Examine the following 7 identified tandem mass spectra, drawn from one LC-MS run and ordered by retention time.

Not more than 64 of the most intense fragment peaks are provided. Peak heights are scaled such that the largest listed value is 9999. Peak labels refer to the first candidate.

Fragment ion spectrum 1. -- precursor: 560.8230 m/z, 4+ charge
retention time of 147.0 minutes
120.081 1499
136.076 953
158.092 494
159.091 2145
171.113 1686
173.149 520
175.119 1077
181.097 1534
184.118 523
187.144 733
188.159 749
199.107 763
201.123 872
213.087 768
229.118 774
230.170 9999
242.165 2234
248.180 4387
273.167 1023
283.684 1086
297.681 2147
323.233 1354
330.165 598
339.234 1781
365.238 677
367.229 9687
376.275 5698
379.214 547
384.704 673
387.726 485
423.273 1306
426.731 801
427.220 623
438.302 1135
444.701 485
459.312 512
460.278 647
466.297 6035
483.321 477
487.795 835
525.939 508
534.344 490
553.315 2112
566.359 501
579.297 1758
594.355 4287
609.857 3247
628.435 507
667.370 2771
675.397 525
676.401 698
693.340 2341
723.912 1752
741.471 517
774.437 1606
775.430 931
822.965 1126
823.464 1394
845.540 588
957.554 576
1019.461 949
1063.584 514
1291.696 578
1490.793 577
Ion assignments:
| m/z | ion |
|---|---|
| 230.170 | tag ion |
| 367.229 | b1 |
| 466.297 | b2 |
| 376.275 | y1 |
| 594.355 | b3 |
| 609.857 | y8(2+) |
| 667.370 | y9(2+) |
| 297.681 | b3(2+) |
| 553.315 | y7(2+) |
| 339.234 | a1 |
| 723.912 | y10(2+) |
| 171.113 | int PT-CO |
| 774.437 | y11(2+) |
| 181.097 | int PT-H2O |
| 823.464 | y12(2+) M+1 |
| 323.233 | y3(2+) |
| 423.273 | y5(2+) |
| 438.302 | a2 |
| 822.965 | y12(2+) |
| 775.430 | b5-NH3 |
| 201.123 | int LD-CO |
| 487.795 | y6(2+) |
| 229.118 | int LD |
| 199.107 | int PT |
| 427.220 | int PTLD |
| 330.165 | int TLD |
| 845.540 | y5 |
| 957.554 | y6-NH3 |
| 184.118 | b1(2+) |
| 628.435 | y3-NH3 |
| 566.359 | a3 |
| 387.726 | b5-H2O(2+) |
Candidate: [+229.1629]-HVQPTLDLMEAELRK[+229.1629] selected as M+2
Probability: 0.99
Modified residues: a TMT 6/10/11-plex tag on the N-terminus and a TMT 6/10/11-plex tag on K15; Chemical formula: C93[13C]8H170N24[15N]2O28S; Bond coverage: 12 of 14; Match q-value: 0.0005; Source protein: Chondroitin sulfate proteoglycan 4 (CSPG4, Q6UVK1)

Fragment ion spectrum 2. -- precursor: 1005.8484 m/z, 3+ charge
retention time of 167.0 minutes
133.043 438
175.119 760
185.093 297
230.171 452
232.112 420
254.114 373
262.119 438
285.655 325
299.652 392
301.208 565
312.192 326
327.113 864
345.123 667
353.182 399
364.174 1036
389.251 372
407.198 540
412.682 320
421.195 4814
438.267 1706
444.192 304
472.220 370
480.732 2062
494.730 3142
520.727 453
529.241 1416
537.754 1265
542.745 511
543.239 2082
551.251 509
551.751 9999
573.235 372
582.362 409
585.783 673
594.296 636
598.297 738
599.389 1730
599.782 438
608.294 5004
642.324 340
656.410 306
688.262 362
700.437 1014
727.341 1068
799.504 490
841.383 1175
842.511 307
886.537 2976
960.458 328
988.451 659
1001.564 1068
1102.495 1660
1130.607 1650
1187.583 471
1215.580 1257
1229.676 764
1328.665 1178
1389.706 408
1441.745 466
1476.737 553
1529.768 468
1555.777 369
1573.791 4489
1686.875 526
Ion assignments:
| m/z | ion |
|---|---|
| 551.751 | b7(2+) |
| 608.294 | b8(2+) |
| 421.195 | b5(2+) |
| 1573.791 | y14 |
| 494.730 | b6(2+) |
| 886.537 | y8 |
| 543.239 | b7-NH3(2+) |
| 599.389 | y5 |
| 438.267 | b2 |
| 1102.495 | b7 |
| 1130.607 | y10 |
| 1215.580 | b8 |
| 1328.665 | b9 |
| 841.383 | b5 |
| 727.341 | b4 |
| 1001.564 | y9 |
| 364.174 | b4(2+) |
| 700.437 | y6 |
| 327.113 | int PSC[+57.0215]-H2O |
| 1229.676 | y11 |
| 175.119 | y1 |
| 598.297 | b3 |
| 345.123 | int PSC[+57.0215] |
| 988.451 | b6 |
| 301.208 | b1 |
| 1476.737 | y13 |
| 1686.875 | y15 |
| 542.745 | b7-H2O(2+) |
| 799.504 | y7 |
| 1187.583 | a8 |
| 1441.745 | b10 |
| 230.171 | tag ion |
| 133.043 | C(cam) immonium |
| 262.119 | int NF |
| 599.782 | b8-NH3(2+) |
| 582.362 | y5-NH3 |
| 1389.706 | y12 |
| 299.652 | b3(2+) |
| 389.251 | y3 |
| 573.235 | int PSC[+57.0215]VE |
| 1555.777 | y14-H2O |
| 688.262 | int PSC[+57.0215]VED |
| 960.458 | a6 |
| 312.192 | int TPI |
| 412.682 | b5-NH3(2+) |
| 444.192 | int PSC[+57.0215]V |
| 185.093 | int PS |
Candidate: [+229.1629]-AHC[+57.0215]ENFNLLLPSC[+57.0215]VEDSVTPITLR selected as M+1
Probability: 0.99
Modified residues: a TMT 6/10/11-plex tag on the N-terminus, carbamidomethylation on C3 and carbamidomethylation on C13; Chemical formula: C128[13C]4H213N34[15N]O41S2; Bond coverage: 21 of 23; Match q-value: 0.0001; Source protein: Integrin alpha-X (ITGAX, P20702)

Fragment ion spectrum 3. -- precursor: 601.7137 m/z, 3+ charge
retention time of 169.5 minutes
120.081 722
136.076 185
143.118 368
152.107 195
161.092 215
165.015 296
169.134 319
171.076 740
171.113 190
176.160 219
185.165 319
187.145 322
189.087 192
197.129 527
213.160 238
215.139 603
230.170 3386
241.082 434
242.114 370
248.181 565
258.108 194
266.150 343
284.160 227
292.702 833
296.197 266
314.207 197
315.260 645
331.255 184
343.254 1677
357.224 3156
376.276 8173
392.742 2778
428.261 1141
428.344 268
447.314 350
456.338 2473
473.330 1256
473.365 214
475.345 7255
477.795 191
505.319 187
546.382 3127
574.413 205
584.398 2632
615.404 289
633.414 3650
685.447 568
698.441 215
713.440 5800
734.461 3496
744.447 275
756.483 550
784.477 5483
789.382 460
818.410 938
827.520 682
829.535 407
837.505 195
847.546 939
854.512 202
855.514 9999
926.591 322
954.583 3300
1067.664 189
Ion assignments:
| m/z | ion |
|---|---|
| 855.514 | b6 |
| 376.276 | y1 |
| 475.345 | y2 |
| 713.440 | b4 |
| 784.477 | b5 |
| 633.414 | y4 |
| 734.461 | y5 |
| 230.170 | tag ion |
| 954.583 | b7 |
| 546.382 | y3 |
| 584.398 | b3 |
| 456.338 | b2 |
| 343.254 | b1 |
| 847.546 | y6 |
| 171.076 | int TS-H2O |
| 827.520 | a6 |
| 315.260 | a1 |
| 215.139 | int LT |
| 685.447 | a4 |
| 756.483 | a5 |
| 197.129 | int LT-H2O |
| 829.535 | y6-H2O |
| 143.118 | int AV-CO |
| 187.145 | int LT-CO |
| 926.591 | a7 |
| 185.165 | int VL-CO |
| 615.404 | y4-H2O |
| 428.344 | a2 |
| 296.197 | int VLT-H2O |
| 213.160 | int VL |
| 161.092 | int TS-CO |
| 314.207 | int VLT |
| 837.505 | b6-H2O |
| 258.108 | int QE |
| 189.087 | int TS |
| 171.113 | int AV |
| 1067.664 | b8 |
Candidate: [+229.1629]-LIQEAAVLTSAVK[+229.1629] selected as M+2
Probability: 0.99
Modified residues: a TMT 6/10/11-plex tag on the N-terminus and a TMT 6/10/11-plex tag on K13; Chemical formula: C76[13C]8H147N17[15N]2O23; Bond coverage: 12 of 12; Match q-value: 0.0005; Source protein: Metastasis-associated in colon cancer protein 1 (MACC1, Q6ZN28)

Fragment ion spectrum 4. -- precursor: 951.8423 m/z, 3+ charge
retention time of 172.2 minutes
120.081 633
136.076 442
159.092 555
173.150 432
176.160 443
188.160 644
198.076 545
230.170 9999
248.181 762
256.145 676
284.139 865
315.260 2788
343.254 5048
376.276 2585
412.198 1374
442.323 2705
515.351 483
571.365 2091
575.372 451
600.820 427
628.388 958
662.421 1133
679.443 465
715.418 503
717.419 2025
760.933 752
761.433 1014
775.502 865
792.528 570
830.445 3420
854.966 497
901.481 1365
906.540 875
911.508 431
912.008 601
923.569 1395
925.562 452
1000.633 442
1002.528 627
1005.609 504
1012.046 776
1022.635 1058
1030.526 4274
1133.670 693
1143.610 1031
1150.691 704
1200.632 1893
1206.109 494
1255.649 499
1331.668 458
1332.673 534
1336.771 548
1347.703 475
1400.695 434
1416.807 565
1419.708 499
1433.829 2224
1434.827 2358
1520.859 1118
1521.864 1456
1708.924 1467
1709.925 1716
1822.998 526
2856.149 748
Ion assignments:
| m/z | ion |
|---|---|
| 230.170 | tag ion |
| 343.254 | b1 |
| 1030.526 | b8 |
| 830.445 | b6 |
| 315.260 | a1 |
| 442.323 | b2 |
| 376.276 | y1 |
| 1434.827 | y9 M+1 |
| 1433.829 | y9 |
| 571.365 | b3 |
| 717.419 | y9(2+) |
| 1200.632 | b10 |
| 1709.925 | y12 M+1 |
| 1708.924 | y12 |
| 1521.864 | y10 M+1 |
| 923.569 | y5 |
| 412.198 | int PWQ |
| 901.481 | b7 |
| 662.421 | y3-NH3 |
| 1520.859 | y10 |
| 1022.635 | y6 |
| 1143.610 | b9 |
| 761.433 | y10(2+) M+1 |
| 628.388 | b4 |
| 906.540 | y5-NH3 |
| 775.502 | y4-NH3 |
| 284.139 | int PW |
| 760.933 | y10(2+) |
| 1150.691 | y7 |
| 1133.670 | y7-NH3 |
| 256.145 | int PW-CO |
| 120.081 | F immonium |
| 1002.528 | a8 |
| 912.008 | y13(2+) M+1 |
| 792.528 | y4 |
| 1416.807 | y9-NH3 |
| 159.092 | W immonium |
| 1336.771 | y8 |
| 1332.673 | b11 M+1 |
| 1005.609 | y6-NH3 |
| 715.418 | b5 |
| 854.966 | y12(2+) |
| 515.351 | y2-NH3 |
| 679.443 | y3 |
| 1331.668 | b11 |
| 1400.695 | b12-H2O |
| 911.508 | y13(2+) |
Candidate: [+229.1629]-IVEGSDAEIGMSPWQVMLFRK[+229.1629] selected as M+2
Probability: 0.90
Modified residues: a TMT 6/10/11-plex tag on the N-terminus and a TMT 6/10/11-plex tag on K21; Chemical formula: C123[13C]8H209N29[15N]2O35S2; Bond coverage: 19 of 20; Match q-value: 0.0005; Source protein: Prothrombin (F2, P00734)

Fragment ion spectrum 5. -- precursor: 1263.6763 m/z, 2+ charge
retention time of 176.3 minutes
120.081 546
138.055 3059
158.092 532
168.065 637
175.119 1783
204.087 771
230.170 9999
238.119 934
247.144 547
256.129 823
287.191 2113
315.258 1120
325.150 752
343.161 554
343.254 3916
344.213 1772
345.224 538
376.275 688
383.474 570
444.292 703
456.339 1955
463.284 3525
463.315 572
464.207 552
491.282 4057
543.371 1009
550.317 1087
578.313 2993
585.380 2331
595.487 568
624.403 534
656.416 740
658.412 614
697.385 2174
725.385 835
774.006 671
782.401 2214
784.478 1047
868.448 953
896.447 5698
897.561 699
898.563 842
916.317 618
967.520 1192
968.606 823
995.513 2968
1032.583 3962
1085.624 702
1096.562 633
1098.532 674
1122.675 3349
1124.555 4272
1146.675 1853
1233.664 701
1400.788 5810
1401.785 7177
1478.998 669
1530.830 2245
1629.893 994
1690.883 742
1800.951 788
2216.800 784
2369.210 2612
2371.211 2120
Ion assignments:
| m/z | ion |
|---|---|
| 230.170 | tag ion |
| 1401.785 | y14 M+1 |
| 1400.788 | y14 |
| 896.447 | b7 |
| 1124.555 | b9 |
| 491.282 | b3 |
| 1032.583 | y10 |
| 463.284 | a3 |
| 578.313 | b4 |
| 995.513 | b8 |
| 782.401 | b6 |
| 697.385 | a5 |
| 287.191 | b1 |
| 175.119 | y1 |
| 344.213 | b2 |
| 967.520 | a8 |
| 550.317 | a4 |
| 868.448 | a7 |
| 238.119 | int PAS-H2O |
| 725.385 | b5 |
| 256.129 | int PAS |
| 325.150 | int NVE-H2O |
| 444.292 | y4 |
| 1096.562 | a9 |
| 343.161 | int NVE |
| 120.081 | F immonium |
| 345.224 | y3 |
| 158.092 | y1-NH3 |
Candidate: [+229.1629]-GGFSFGNVEPASLPSASVFVLGR selected as M+2
Probability: 0.99
Modified residues: a TMT 6/10/11-plex tag on the N-terminus; Chemical formula: C113[13C]4H179N28[15N]O33; Bond coverage: 13 of 22; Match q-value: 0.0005; Source protein: Nuclear pore complex protein Nup153 (NUP153, P49790)

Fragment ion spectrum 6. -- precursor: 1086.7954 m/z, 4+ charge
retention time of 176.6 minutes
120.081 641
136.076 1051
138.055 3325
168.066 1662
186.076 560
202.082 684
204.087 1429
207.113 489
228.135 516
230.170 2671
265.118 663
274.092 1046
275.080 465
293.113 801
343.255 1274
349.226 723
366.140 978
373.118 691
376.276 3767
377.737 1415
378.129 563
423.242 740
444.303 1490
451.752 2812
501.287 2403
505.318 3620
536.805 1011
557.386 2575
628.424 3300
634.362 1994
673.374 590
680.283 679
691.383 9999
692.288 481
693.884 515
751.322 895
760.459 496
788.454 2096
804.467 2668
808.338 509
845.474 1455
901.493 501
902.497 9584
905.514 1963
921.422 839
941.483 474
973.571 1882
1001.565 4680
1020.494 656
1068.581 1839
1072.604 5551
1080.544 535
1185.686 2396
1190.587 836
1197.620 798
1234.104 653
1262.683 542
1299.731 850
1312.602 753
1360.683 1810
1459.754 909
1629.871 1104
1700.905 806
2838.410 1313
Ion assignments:
| m/z | ion |
|---|---|
| 691.383 | y4 |
| 902.497 | b7 |
| 1072.604 | b9 |
| 1001.565 | b8 |
| 376.276 | y1 |
| 505.318 | y2 |
| 628.424 | b4 |
| 230.170 | tag ion |
| 804.467 | y5 |
| 557.386 | b3 |
| 1185.686 | b10 |
| 788.454 | b5 |
| 634.362 | y3 |
| 905.514 | y6 |
| 973.571 | a8 |
| 1068.581 | y7 |
| 1360.683 | y9 |
| 444.303 | b2 |
| 845.474 | b6 |
| 343.255 | b1 |
| 1629.871 | y12 |
| 136.076 | Y immonium |
| 1459.754 | y10 |
| 1299.731 | b11 |
| 1190.587 | y19(2+) |
| 1700.905 | y13 |
| 293.113 | int YE |
| 1197.620 | y8 |
| 373.118 | int PDC[+57.0215] |
| 202.082 | int NS |
| 680.283 | int PDC[+57.0215]LGH |
| 265.118 | int YT |
| 1234.104 | y20(2+) |
| 120.081 | F immonium |
| 673.374 | y4-H2O |
| 378.129 | int FDD |
| 228.135 | int LN |
| 760.459 | a5 |
| 275.080 | int C[+57.0215]GG |
Candidate: [+229.1629]-LTLAC[+57.0215]GGVALNSFDDLSPDC[+57.0215]LGHAGLVYEYTLGEEK[+229.1629] selected as M+1
Probability: 0.99
Modified residues: a TMT 6/10/11-plex tag on the N-terminus, carbamidomethylation on C5, carbamidomethylation on C20 and a TMT 6/10/11-plex tag on K36; Chemical formula: C186[13C]8H302N44[15N]2O62S2; Bond coverage: 25 of 35; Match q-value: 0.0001; Source protein: T-complex protein 1 subunit zeta (CCT6A, P40227)

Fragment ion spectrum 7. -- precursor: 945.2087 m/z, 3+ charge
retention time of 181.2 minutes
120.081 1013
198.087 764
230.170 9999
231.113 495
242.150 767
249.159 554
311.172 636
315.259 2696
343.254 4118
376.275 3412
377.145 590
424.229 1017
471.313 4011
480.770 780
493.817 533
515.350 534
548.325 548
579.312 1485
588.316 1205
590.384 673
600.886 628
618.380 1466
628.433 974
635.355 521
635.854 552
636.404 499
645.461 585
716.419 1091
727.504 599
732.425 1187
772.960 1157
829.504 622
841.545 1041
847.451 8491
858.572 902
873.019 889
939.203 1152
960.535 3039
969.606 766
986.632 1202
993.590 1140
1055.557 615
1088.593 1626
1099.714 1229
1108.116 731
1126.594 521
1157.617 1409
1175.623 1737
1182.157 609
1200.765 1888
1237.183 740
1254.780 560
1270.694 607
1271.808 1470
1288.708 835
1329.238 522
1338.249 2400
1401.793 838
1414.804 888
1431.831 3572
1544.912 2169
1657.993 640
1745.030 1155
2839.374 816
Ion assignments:
| m/z | ion |
|---|---|
| 230.170 | tag ion |
| 847.451 | b5 |
| 343.254 | b1 |
| 471.313 | b2 |
| 1431.831 | y10 |
| 376.275 | y1 |
| 960.535 | b6 |
| 315.259 | a1 |
| 1544.912 | y11 |
| 1200.765 | y8 |
| 1175.623 | b8 |
| 1088.593 | b7 |
| 1271.808 | y9 |
| 618.380 | b3 |
| 1157.617 | b8-H2O |
| 1099.714 | y7 |
| 986.632 | y6 |
| 732.425 | b4 |
| 772.960 | y11(2+) |
| 1745.030 | y13 |
| 939.203 | p-NH3(3+) |
| 993.590 | y15(2+) |
| 716.419 | y10(2+) |
| 841.545 | y5-NH3 |
| 120.081 | F immonium |
| 628.433 | y3-NH3 |
| 858.572 | y5 |
| 873.019 | y13(2+) |
| 1414.804 | y10-NH3 |
| 1401.793 | b10 |
| 1288.708 | b9 |
| 242.150 | int LQ |
| 969.606 | y6-NH3 |
| 1237.183 | y19-NH3(2+) |
| 1108.116 | y17(2+) |
| 590.384 | a3 |
| 1657.993 | y12 |
| 600.886 | y8(2+) |
| 829.504 | y12(2+) |
| 1270.694 | b9-H2O |
| 727.504 | y4-NH3 |
| 377.145 | int FND |
| 645.461 | y3 |
| 1254.780 | y9-NH3 |
| 515.350 | y2-NH3 |
| 493.817 | y6(2+) |
| 636.404 | y9(2+) |
Candidate: [+229.1629]-IQFNDLQSLLC[+57.0215]ATLQNVLRK[+229.1629] selected as M+1
Probability: 0.99
Modified residues: a TMT 6/10/11-plex tag on the N-terminus, carbamidomethylation on C11 and a TMT 6/10/11-plex tag on K20; Chemical formula: C120[13C]8H216N32[15N]2O35S; Bond coverage: 17 of 19; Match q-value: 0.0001; Source protein: Importin subunit beta-1 (KPNB1, Q14974)

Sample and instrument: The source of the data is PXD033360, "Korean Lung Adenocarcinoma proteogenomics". The sample was sourced from Homo sapiens. Sample conditions: material: lung tissue; clinical group: never-smoker lung adenocarcinoma without EGFR or ALK alteration; extract: tryptic peptides, high-pH reversed-phase fraction, global proteome; fraction: 18. Enzyme: trypsin. Setup: Q Exactive, HCD.